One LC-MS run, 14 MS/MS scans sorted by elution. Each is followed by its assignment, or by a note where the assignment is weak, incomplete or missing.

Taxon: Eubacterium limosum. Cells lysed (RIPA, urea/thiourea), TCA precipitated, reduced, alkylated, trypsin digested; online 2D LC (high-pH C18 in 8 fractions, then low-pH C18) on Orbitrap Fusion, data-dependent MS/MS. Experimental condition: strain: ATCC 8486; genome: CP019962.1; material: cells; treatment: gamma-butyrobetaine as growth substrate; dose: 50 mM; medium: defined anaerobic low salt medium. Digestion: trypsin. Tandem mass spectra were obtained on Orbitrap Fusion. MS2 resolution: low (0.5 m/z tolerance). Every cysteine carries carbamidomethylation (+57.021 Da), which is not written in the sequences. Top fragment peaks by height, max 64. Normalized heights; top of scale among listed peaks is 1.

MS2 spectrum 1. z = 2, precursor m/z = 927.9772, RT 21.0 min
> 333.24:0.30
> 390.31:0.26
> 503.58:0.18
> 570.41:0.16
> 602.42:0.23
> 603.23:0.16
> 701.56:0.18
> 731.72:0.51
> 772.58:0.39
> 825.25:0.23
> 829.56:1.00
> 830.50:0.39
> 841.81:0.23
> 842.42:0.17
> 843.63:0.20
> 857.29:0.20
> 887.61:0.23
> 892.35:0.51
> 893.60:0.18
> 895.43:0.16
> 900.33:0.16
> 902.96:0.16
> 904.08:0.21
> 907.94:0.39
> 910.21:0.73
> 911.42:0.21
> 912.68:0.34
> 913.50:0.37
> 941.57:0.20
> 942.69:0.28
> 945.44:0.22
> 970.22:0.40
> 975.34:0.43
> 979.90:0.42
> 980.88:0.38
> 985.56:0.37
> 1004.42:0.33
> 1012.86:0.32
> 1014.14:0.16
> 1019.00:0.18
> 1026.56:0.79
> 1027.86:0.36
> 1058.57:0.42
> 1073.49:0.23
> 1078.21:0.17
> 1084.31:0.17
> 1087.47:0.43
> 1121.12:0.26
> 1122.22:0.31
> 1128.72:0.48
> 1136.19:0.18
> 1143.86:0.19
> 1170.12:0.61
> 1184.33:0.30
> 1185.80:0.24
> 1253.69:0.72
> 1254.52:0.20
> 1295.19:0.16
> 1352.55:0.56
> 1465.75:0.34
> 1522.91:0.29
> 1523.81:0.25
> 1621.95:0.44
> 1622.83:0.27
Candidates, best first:
1) DAYSEFEALGAVVIGVSK [almost certain, 99%]
Precursor mass error: -0.7 ppm
Fragment assignments: 333.24 (y3); 390.31 (y4); 503.58 (y5); 602.42 (y6); 701.56 (y7); 772.58 (y8); 829.56 (y9); 830.50 (y9 13C); 842.42 (b7); 895.43 (b8-H2O); 913.50 (b8); 942.69 (y10); 1026.56 (b9); 1253.69 (b12); 1254.52 (b12 13C); 1465.75 (b14); 1522.91 (b15); 1523.81 (b15 13C); 1621.95 (b16); 1622.83 (b16 13C)

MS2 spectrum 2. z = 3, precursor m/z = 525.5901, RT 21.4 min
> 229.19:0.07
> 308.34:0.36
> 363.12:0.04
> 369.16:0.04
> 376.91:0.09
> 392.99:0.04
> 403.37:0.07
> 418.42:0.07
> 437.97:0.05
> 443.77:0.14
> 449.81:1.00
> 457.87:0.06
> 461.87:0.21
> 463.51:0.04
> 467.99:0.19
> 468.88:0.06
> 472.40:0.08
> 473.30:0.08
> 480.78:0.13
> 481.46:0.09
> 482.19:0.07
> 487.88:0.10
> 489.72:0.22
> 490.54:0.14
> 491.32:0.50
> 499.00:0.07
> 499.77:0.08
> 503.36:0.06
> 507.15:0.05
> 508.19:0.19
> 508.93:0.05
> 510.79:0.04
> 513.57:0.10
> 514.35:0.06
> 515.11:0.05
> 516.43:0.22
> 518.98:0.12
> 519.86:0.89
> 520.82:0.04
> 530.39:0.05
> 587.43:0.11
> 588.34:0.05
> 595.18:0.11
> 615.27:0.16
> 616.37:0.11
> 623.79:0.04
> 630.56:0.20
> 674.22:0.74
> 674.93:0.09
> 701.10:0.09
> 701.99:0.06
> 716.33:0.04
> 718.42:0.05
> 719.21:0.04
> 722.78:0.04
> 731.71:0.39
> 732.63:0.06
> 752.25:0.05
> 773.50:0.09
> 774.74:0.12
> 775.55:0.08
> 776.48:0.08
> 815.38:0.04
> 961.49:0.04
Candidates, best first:
1) LDSAEHVAHPDIDR [almost certain, 99%]
Precursor mass error: -0.0 ppm
Fragment assignments: 229.19 (b2); 308.34 (y8³⁺ or y5²⁺); 369.16 (b4-H2O); 376.91 (b7²⁺ or y6²⁺); 449.81 (y12³⁺); 461.87 (y8²⁺); 480.78 (b9²⁺); 519.86 (p-H2O³⁺); 530.39 (y9²⁺); 595.18 (y10²⁺); 615.27 (y5); 630.56 (y11²⁺); 674.22 (y12²⁺); 701.10 (b13²⁺); 731.71 (y13²⁺)

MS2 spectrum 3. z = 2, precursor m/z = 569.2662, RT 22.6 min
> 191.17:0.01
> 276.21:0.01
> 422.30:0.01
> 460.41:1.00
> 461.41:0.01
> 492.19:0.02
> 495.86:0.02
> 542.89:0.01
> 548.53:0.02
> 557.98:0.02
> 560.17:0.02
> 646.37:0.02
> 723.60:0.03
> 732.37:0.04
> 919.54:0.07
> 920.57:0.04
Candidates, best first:
1) FAPCAVSEEK [highly likely, 90%]
Precursor mass error: +0.6 ppm
Fragment assignments: 191.17 (a2); 276.21 (y2); 460.41 (y8²⁺); 492.19 (y4); 560.17 (p-H2O²⁺); 646.37 (b6); 919.54 (y8); 920.57 (y8 13C)

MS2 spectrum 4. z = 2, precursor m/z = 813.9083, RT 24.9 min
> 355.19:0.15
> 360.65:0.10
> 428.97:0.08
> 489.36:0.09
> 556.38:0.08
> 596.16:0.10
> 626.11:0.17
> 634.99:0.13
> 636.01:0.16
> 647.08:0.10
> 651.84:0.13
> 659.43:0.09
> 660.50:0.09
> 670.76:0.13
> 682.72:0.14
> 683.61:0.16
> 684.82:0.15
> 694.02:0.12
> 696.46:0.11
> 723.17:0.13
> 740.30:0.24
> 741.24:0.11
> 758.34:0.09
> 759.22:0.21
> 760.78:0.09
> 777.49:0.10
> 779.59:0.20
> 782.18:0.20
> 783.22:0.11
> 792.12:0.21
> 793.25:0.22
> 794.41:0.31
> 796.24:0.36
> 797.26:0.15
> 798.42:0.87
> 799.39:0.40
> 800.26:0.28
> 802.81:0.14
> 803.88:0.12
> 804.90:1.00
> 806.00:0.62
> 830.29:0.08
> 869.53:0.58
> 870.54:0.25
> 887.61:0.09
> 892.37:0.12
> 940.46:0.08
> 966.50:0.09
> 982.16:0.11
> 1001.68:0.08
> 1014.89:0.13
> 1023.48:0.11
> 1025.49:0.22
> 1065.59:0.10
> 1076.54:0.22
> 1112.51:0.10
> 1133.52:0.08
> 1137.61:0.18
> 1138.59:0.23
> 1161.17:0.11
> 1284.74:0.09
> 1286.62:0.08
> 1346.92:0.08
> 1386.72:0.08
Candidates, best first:
1) LQTGDDGAAPVLEQGR [almost certain, 99%]
Precursor mass error: +0.7 ppm
Fragment assignments: 489.36 (y4); 659.43 (a7); 740.30 (b8-H2O); 741.24 (b8-H2O 13C); 758.34 (b8); 798.42 (y7); 799.39 (y7 13C); 804.90 (p-H2O²⁺); 869.53 (y8); 870.54 (y8 13C); 940.46 (y9); 1025.49 (b11); 1112.51 (y11); 1138.59 (b12); 1284.74 (y13)

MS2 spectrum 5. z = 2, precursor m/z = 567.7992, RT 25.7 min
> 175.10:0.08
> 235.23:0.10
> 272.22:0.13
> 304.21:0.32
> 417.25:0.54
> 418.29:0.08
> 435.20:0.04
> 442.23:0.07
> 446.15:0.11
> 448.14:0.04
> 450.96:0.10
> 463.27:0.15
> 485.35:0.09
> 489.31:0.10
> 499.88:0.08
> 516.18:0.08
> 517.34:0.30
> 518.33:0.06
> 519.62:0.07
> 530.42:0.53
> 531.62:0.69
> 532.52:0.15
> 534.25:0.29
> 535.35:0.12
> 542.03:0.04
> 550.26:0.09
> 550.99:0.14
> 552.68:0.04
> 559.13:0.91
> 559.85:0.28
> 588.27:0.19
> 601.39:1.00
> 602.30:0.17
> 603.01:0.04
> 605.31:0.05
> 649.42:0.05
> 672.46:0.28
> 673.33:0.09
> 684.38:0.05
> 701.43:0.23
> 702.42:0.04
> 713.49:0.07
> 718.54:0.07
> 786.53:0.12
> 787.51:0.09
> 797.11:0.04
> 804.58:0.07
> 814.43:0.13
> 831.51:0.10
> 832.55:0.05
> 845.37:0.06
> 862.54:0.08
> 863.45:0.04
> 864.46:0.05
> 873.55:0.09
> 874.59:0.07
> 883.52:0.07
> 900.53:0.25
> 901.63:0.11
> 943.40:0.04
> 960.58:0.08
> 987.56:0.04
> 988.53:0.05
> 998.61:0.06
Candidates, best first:
1) FSNNAALLER [almost certain, 99%]
Precursor mass error: +0.8 ppm
Fragment assignments: 175.10 (y1); 235.23 (b2); 304.21 (y2); 417.25 (y3); 418.29 (y3 13C); 435.20 (a4); 446.15 (b4-NH3); 450.96 (y8²⁺); 463.27 (b4); 485.35 (y9-H2O²⁺); 516.18 (b5-H2O); 517.34 (b5-NH3); 518.33 (b5-NH3 13C); 530.42 (y4); 534.25 (b5); 535.35 (b5 13C); 559.13 (p-H2O²⁺); 588.27 (b6-NH3); 601.39 (y5); 602.30 (y5 13C); 605.31 (b6); 672.46 (y6); 673.33 (y6 13C); 701.43 (b7-NH3); 702.42 (b7-NH3 13C); 718.54 (b7); 786.53 (y7); 814.43 (b8-NH3); 831.51 (b8); 832.55 (b8 13C); 883.52 (y8-NH3); 900.53 (y8); 901.63 (y8 13C); 943.40 (b9-NH3); 960.58 (b9); 987.56 (y9)

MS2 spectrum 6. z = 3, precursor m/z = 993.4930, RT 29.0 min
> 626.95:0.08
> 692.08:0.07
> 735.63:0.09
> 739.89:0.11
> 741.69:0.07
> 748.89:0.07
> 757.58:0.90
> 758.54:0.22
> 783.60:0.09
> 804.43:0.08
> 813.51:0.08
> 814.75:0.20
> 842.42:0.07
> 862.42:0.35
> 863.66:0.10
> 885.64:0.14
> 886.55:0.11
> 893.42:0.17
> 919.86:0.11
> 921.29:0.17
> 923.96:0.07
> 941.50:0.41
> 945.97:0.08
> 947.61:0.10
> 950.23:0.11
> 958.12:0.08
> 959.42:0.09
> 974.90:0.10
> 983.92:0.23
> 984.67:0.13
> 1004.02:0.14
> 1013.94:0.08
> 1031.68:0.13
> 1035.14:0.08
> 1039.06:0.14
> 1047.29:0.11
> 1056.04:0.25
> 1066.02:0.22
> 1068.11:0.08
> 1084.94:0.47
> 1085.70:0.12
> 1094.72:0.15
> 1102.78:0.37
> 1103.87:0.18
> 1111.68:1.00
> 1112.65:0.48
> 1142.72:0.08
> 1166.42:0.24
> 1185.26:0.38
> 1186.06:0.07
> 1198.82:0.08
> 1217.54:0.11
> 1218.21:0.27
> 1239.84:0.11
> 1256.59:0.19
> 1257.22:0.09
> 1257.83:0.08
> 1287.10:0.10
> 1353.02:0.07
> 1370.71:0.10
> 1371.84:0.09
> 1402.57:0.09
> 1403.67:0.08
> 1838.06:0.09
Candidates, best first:
1) IGHAQDIEGGTGCTVIINEQGAPTGLDVR [highly likely, 90%]
Precursor mass error: +0.3 ppm
Fragment assignments: 739.89 (b15-H2O²⁺); 748.89 (b15²⁺); 757.58 (y7); 758.54 (y7 13C); 842.42 (y16²⁺); 862.42 (b17²⁺); 885.64 (y9); 893.42 (a9); 941.50 (y18-H2O²⁺); 983.92 (b19²⁺); 1102.78 (b22-H2O²⁺); 1111.68 (b22²⁺); 1142.72 (y11); 1256.59 (y12); 1402.57 (b28²⁺)

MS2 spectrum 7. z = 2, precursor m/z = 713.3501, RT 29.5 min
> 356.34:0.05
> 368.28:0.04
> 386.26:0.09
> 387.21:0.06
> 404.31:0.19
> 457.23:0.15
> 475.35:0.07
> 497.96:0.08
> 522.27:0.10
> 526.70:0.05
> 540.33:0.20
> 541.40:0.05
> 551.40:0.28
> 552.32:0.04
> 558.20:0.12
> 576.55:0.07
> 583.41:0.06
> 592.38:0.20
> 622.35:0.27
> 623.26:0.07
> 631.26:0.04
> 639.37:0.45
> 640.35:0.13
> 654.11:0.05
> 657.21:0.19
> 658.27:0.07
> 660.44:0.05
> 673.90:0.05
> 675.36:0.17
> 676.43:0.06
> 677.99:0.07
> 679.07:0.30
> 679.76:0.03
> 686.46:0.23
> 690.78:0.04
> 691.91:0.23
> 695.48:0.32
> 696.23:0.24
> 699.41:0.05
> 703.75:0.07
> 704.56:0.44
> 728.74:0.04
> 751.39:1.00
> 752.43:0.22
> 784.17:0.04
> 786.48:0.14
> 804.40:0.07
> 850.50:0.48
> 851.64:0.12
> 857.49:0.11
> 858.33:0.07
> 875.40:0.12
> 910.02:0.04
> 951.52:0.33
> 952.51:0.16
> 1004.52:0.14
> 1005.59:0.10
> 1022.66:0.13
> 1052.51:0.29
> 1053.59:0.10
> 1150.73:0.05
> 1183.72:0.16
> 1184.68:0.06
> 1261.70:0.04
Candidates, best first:
1) ELMTTVEAFQEK [almost certain, 99%]
Precursor mass error: -0.1 ppm
Fragment assignments: 356.34 (b3-H2O); 386.26 (y3-H2O); 404.31 (y3); 457.23 (b4-H2O); 475.35 (b4); 551.40 (y4); 552.32 (y4 13C); 558.20 (b5-H2O); 592.38 (y10²⁺); 622.35 (y5); 623.26 (y5 13C); 675.36 (b6); 676.43 (b6 13C); 704.56 (p-H2O²⁺); 751.39 (y6); 752.43 (y6 13C); 786.48 (b7-H2O); 804.40 (b7); 850.50 (y7); 851.64 (y7 13C); 857.49 (b8-H2O); 858.33 (b8-H2O 13C); 875.40 (b8); 951.52 (y8); 952.51 (y8 13C); 1004.52 (b9-H2O); 1005.59 (b9-H2O 13C); 1022.66 (b9); 1052.51 (y9); 1053.59 (y9 13C); 1183.72 (y10); 1184.68 (y10 13C); 1261.70 (b11-H2O)

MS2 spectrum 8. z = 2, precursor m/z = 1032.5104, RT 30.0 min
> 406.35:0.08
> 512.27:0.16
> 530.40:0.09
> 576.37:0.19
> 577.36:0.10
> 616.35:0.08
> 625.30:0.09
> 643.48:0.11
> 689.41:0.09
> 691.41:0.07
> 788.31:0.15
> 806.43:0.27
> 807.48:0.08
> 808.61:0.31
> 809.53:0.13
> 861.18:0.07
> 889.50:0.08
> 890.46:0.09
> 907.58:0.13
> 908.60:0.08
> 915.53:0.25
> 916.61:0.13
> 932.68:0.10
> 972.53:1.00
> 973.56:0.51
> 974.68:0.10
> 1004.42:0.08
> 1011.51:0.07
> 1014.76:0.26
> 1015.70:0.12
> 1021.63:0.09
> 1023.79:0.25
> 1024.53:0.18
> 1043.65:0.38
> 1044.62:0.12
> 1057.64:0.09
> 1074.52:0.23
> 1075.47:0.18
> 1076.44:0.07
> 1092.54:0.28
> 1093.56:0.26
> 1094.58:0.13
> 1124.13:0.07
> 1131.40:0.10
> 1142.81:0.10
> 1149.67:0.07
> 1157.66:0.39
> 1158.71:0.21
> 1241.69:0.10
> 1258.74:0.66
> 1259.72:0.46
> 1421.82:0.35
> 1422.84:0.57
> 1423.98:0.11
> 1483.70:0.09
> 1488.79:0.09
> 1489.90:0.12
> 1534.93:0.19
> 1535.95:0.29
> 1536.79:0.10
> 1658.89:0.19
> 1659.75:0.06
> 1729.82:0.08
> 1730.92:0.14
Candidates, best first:
1) EADDVLYTNAGPEIAVASTK [almost certain, 99%]
Precursor mass error: +0.2 ppm
Fragment assignments: 406.35 (y4); 512.27 (b5-H2O); 530.40 (b5); 576.37 (y6); 625.30 (b6-H2O); 643.48 (b6); 689.41 (y7); 806.43 (b7); 807.48 (b7 13C); 808.61 (y16-H2O²⁺); 889.50 (b8-H2O); 890.46 (b8-NH3); 907.58 (b8); 908.60 (b8 13C); 915.53 (y9); 916.61 (y9 13C); 932.68 (y18²⁺); 972.53 (y10); 973.56 (y10 13C); 1004.42 (b9-NH3); 1021.63 (b9); 1023.79 (p-H2O²⁺); 1043.65 (y11); 1044.62 (y11 13C); 1074.52 (b10-H2O); 1092.54 (b10); 1149.67 (b11); 1157.66 (y12); 1158.71 (y12 13C); 1241.69 (y13-NH3); 1258.74 (y13); 1259.72 (y13 13C); 1421.82 (y14); 1488.79 (b14); 1534.93 (y15); 1658.89 (b16); 1659.75 (b16 13C); 1729.82 (b17); 1730.92 (y17-H2O)

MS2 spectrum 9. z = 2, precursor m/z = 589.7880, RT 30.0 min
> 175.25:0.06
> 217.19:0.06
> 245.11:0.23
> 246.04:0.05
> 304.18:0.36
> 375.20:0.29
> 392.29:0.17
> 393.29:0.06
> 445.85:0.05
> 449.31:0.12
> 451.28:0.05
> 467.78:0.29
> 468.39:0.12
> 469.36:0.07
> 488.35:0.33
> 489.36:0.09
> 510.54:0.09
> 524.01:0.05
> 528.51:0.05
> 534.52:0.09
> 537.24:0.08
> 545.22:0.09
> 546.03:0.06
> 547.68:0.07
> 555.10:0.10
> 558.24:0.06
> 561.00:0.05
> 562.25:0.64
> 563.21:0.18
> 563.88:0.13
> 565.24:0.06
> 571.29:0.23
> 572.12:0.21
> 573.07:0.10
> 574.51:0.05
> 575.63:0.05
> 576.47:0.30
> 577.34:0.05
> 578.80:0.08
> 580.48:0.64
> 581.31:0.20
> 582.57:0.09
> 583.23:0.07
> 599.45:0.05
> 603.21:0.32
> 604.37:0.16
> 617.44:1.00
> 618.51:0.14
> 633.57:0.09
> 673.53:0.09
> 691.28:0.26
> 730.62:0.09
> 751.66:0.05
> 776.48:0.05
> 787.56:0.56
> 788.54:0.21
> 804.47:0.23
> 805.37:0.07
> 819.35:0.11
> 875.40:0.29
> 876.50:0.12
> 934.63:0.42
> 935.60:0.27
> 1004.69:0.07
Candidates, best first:
1) DEFGIELAER [almost certain, 99%]
Precursor mass error: -0.1 ppm
Fragment assignments: 175.25 (y1); 217.19 (a2); 245.11 (b2); 304.18 (y2); 375.20 (y3); 392.29 (b3); 393.29 (b3 13C); 449.31 (b4); 467.78 (y8²⁺); 488.35 (y4); 489.36 (y4 13C); 562.25 (b5); 563.21 (b5 13C); 580.48 (p-H2O²⁺); 599.45 (y5-H2O); 617.44 (y5); 618.51 (y5 13C); 691.28 (b6); 730.62 (y6); 776.48 (a7); 787.56 (y7); 788.54 (y7 13C); 804.47 (b7); 805.37 (b7 13C); 875.40 (b8); 876.50 (b8 13C); 934.63 (y8); 935.60 (y8 13C); 1004.69 (b9)

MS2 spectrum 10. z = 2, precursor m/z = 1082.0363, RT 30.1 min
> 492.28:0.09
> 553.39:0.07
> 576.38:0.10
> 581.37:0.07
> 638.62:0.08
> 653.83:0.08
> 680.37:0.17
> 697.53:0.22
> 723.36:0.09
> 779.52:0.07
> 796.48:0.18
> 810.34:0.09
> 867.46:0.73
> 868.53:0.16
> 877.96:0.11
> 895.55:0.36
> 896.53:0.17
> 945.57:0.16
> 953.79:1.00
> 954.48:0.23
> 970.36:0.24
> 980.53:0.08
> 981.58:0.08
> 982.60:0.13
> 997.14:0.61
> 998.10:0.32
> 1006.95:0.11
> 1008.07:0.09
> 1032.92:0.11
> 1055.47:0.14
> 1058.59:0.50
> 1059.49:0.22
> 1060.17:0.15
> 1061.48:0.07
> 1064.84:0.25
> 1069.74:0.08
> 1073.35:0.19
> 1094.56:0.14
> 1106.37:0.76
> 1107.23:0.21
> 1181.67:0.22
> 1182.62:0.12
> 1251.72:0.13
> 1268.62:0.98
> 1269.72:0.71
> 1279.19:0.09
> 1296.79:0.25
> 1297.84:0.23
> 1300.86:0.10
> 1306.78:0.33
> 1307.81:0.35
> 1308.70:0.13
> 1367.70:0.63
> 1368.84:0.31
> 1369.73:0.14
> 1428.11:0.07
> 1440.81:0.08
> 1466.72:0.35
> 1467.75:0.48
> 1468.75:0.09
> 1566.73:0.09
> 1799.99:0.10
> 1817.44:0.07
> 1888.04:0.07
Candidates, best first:
1) AVSPENVVVSSNIGSFNDAEK [almost certain, 99%]
Precursor mass error: +4.1 ppm
Fragment assignments: 576.38 (y5); 581.37 (b6-NH3); 680.37 (b7-NH3); 697.53 (b7); 723.36 (y6); 779.52 (b8-NH3); 796.48 (b8); 810.34 (y7); 867.46 (y8); 868.53 (y8 13C); 895.55 (b9); 896.53 (b9 13C); 953.79 (y18²⁺); 980.53 (y9); 982.60 (b10); 997.14 (y19²⁺); 1069.74 (b11); 1073.35 (p-H2O²⁺); 1094.56 (y10); 1181.67 (y11); 1182.62 (y11 13C); 1268.62 (y12); 1269.72 (y12 13C); 1296.79 (b13); 1297.84 (b13 13C); 1367.70 (y13); 1368.84 (y13 13C); 1440.81 (b15); 1466.72 (y14); 1799.99 (b18-NH3)

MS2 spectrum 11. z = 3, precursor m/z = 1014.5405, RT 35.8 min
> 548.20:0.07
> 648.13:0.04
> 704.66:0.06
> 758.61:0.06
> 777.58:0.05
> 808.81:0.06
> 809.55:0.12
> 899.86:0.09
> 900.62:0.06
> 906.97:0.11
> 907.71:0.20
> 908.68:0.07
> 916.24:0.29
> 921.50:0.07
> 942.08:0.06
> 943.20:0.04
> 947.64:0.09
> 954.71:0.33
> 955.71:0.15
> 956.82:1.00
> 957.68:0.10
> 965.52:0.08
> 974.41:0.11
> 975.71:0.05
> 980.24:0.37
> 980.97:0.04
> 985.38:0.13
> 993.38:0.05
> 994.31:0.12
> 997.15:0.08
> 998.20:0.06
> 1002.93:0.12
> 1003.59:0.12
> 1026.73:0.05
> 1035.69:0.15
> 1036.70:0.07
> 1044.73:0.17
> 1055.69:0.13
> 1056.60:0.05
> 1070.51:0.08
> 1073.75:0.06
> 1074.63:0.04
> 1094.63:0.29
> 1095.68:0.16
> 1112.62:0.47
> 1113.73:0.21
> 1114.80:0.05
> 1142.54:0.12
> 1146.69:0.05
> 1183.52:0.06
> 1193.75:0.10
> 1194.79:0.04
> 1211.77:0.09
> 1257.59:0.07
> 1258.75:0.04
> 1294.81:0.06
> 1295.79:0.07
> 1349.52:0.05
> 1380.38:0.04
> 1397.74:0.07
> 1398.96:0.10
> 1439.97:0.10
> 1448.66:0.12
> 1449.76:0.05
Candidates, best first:
1) DIAFDEVLAVNKDGELTVGTPVVENAVVK [highly likely, 90%]
Precursor mass error: +0.9 ppm
Fragment assignments: 758.61 (y7); 906.97 (b17-H2O²⁺); 916.24 (b17²⁺); 954.71 (y9); 955.71 (y9 13C); 956.82 (b18-H2O²⁺); 965.52 (b18²⁺); 974.41 (b9); 985.38 (y19²⁺ or b19-H2O²⁺); 994.31 (b19²⁺); 1035.69 (b20-H2O²⁺); 1044.73 (b20²⁺); 1055.69 (y10); 1056.60 (y10 13C); 1073.75 (b10); 1074.63 (b10 13C); 1094.63 (y11-H2O); 1095.68 (y11-H2O 13C); 1112.62 (y11); 1113.73 (y11 13C); 1142.54 (b22²⁺); 1193.75 (y12-H2O); 1211.77 (y12); 1294.81 (y13-H2O); 1295.79 (y13-NH3); 1398.96 (b27²⁺); 1448.66 (b28²⁺)

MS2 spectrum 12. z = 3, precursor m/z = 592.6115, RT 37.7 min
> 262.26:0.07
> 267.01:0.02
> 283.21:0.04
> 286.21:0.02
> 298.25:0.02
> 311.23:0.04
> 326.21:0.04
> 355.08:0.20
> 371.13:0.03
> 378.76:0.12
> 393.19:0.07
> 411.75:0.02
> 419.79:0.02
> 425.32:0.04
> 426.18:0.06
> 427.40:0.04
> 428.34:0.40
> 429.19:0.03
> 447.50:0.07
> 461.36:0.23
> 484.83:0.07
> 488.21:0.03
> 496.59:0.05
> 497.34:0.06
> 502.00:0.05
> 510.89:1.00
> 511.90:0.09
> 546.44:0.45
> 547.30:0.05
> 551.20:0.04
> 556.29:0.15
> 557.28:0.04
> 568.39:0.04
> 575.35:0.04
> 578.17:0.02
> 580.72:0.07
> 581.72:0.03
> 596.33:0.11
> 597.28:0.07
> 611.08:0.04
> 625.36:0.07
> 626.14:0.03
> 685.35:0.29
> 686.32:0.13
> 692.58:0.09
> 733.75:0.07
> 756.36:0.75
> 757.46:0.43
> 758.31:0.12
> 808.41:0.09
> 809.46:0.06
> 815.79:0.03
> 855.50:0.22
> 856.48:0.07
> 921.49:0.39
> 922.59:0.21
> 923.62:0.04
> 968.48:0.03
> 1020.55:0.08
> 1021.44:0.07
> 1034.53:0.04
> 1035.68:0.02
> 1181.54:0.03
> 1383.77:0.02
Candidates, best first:
1) FYDAVPDIVAEYMDK [almost certain, 99%]
Precursor mass error: +0.2 ppm
Fragment assignments: 262.26 (y2); 283.21 (a2); 311.23 (b2); 378.76 (y6²⁺); 393.19 (y3); 426.18 (b3); 428.34 (y7²⁺); 461.36 (b8²⁺); 484.83 (y8²⁺); 497.34 (b4); 510.89 (b9²⁺); 546.44 (b10²⁺); 556.29 (y4); 557.28 (y4 13C); 596.33 (b5); 611.08 (b11²⁺); 685.35 (y5); 686.32 (y5 13C); 692.58 (b12²⁺); 756.36 (y6); 757.46 (y6 13C); 808.41 (b7); 809.46 (b7 13C); 855.50 (y7); 856.48 (y7 13C); 921.49 (b8); 922.59 (b8 13C); 968.48 (y8); 1020.55 (b9); 1383.77 (b12)

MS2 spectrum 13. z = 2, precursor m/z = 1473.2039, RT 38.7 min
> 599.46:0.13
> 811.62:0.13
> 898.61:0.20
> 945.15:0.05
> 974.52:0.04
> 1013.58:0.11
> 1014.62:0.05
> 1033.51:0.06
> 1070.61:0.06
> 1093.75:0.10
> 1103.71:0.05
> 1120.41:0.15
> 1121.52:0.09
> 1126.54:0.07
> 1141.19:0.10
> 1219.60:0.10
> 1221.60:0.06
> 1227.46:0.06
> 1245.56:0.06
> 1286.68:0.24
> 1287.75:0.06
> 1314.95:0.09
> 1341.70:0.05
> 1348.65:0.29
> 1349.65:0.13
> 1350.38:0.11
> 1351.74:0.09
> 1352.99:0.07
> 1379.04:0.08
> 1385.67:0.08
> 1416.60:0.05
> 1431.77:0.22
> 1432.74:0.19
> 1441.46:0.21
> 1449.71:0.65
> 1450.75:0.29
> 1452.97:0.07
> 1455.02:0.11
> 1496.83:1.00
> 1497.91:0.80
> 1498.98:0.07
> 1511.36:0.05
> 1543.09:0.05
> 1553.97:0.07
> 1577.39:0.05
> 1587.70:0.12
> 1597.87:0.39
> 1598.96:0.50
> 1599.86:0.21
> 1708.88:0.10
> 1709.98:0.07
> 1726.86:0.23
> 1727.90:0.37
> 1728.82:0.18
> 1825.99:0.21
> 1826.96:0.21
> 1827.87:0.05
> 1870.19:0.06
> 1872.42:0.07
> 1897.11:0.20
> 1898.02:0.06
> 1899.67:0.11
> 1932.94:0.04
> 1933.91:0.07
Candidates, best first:
1) WMM[+15.9949]DIVQEAVETPLCIDSPDPEILK [more likely than not, 65%]
2) WM[+15.9949]MDIVQEAVETPLCIDSPDPEILK [less likely, 30%]
The fragments leave the site open.
Fragment assignments, taking the likeliest candidate: 599.46 (y5); 811.62 (y7); 898.61 (y8); 1013.58 (y9); 1014.62 (y9 13C); 1120.41 (b9); 1121.52 (b9 13C); 1126.54 (y10); 1219.60 (b10); 1286.68 (y11); 1287.75 (y11 13C); 1314.95 (y23²⁺); 1348.65 (b11); 1349.65 (b11 13C); 1431.77 (b12-H2O); 1432.74 (b12-H2O 13C); 1449.71 (b12); 1450.75 (b12 13C); 1496.83 (y13); 1497.91 (y13 13C); 1597.87 (y14); 1708.88 (y15-H2O); 1726.86 (y15); 1825.99 (y16); 1826.96 (y16 13C); 1897.11 (y17); 1898.02 (y17 13C); 1932.94 (b16)

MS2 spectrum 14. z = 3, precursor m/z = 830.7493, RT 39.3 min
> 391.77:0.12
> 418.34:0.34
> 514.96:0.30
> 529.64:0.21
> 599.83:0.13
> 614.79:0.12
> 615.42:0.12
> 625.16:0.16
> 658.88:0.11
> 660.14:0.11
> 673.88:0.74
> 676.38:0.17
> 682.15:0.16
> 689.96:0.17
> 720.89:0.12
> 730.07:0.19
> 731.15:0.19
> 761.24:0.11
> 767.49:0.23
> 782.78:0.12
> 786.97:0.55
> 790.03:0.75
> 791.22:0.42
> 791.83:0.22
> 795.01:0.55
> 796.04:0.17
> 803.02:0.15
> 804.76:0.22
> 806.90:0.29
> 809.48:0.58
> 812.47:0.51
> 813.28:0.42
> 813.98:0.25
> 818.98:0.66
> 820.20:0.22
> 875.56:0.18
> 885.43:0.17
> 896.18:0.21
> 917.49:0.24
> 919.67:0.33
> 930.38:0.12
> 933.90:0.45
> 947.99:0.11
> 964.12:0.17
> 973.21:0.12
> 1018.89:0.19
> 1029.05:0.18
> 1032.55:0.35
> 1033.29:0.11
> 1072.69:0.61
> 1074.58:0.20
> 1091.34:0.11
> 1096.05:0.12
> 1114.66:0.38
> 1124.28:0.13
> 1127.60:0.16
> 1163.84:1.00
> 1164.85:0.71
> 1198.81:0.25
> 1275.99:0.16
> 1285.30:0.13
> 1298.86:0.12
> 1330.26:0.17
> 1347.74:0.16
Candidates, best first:
1) QNTANDGDIVVAFLLENEEATVK [highly likely, 90%]
Precursor mass error: -1.0 ppm
Fragment assignments: 418.34 (y4); 599.83 (b12²⁺); 676.38 (y6); 720.89 (b14-H2O²⁺); 730.07 (b14²⁺); 919.67 (y8); 1032.55 (y9); 1072.69 (b20²⁺); 1127.60 (b11); 1163.84 (b22-H2O²⁺); 1198.81 (b12)